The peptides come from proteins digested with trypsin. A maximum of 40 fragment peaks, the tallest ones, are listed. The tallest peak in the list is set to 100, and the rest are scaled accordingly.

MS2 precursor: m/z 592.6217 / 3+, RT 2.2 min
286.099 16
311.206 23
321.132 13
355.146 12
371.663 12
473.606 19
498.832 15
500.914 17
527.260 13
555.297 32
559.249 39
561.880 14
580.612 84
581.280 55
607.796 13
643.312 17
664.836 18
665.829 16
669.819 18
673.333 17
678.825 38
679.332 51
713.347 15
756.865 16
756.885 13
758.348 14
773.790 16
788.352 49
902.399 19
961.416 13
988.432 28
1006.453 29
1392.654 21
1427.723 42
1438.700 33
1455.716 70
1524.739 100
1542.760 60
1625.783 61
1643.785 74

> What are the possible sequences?
ASREDQTNSKPAAVSTN (confidence 99%)

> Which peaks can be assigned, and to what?
1524.74 is b(15)-H2O; 1643.79 is b(16); 1455.72 is b(14); 1625.78 is b(16)-H2O; 1542.76 is b(15); 679.33 is b(13)++ 13C; 788.35 is b(7); 1427.72 is a(14); 559.25 is b(5); 678.83 is b(13)++; 1438.70 is b(14)-NH3; 902.40 is b(8); 669.82 is b(13)-H2O++; 643.31 is b(12)++; 607.80 is b(11)++

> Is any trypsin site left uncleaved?
Number missed: 1, directly after R3.

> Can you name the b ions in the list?
b5, b7, b8, b11, b12, b13, b14, b15 and b16.